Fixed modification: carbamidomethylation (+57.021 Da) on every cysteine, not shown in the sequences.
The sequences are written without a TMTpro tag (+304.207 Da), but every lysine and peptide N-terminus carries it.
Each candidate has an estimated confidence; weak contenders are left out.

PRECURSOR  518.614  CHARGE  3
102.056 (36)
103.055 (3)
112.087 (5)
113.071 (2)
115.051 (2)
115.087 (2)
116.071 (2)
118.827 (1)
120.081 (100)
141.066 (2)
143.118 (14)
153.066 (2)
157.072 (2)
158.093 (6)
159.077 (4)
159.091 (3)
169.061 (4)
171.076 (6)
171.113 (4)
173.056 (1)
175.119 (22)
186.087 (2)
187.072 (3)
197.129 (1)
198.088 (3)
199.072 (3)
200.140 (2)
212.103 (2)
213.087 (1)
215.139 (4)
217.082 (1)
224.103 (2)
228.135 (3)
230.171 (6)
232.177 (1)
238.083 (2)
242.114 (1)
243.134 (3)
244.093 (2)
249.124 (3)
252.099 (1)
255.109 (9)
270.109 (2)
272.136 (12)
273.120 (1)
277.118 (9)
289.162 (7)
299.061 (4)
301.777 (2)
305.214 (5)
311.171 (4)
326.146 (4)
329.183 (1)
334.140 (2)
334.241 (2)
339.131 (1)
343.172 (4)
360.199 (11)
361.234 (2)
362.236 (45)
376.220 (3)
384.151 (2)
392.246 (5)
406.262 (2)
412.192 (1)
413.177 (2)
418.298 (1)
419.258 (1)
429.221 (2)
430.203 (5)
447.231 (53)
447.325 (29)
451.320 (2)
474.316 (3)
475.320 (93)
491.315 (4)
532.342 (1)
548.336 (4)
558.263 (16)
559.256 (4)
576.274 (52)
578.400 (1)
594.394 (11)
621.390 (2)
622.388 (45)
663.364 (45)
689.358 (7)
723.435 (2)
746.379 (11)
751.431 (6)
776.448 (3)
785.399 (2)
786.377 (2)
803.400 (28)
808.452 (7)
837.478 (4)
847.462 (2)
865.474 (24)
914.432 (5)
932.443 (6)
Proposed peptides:
1. GIFEGGLESANR (99%)
Molecular formula: C61[13C]7H109N17[15N]2O22
Explained intensity: 83%
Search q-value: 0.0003
Peaks accounted for:
102.056 immonium E
112.087 immonium R-NH3
115.051 internal GG
120.081 immonium F
141.066 internal SA-H2O
143.118 internal GL-CO
158.093 y1-NH3
159.077 internal SA
169.061 internal EG-H2O
171.113 internal GL
175.119 y1
186.087 internal AN
187.072 internal EG
199.072 internal ES-H2O
215.139 internal LE-CO
217.082 internal ES
228.135 internal GGL
243.134 internal LE
244.093 internal EGG
249.124 internal FE-CO
255.109 internal SAN-H2O
272.136 y2-NH3
273.120 internal SAN
277.118 internal FE
289.162 y2
305.214 intact tag
334.140 internal FEG
334.241 a1
343.172 y3-NH3
360.199 y3
362.236 b1
429.221 y4-H2O
430.203 y4-NH3
447.231 y4
447.325 a2
475.320 b2
558.263 y5-H2O
576.274 y5
594.394 a3
622.388 b3
689.358 y6
723.435 a4
746.379 y7
751.431 b4
786.377 y8-NH3
803.400 y8
808.452 b5
837.478 a6
847.462 b6-H2O
865.474 b6
914.432 y9-H2O
932.443 y9

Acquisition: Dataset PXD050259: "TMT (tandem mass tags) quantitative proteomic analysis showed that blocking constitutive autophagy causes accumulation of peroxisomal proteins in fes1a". Taxon: Arabidopsis thaliana. Recorded for this sample: material: seedlings; medium: MS solid medium. The digestion used trypsin. Fragmentation was carried out by HCD, with Q Exactive HF as the instrument.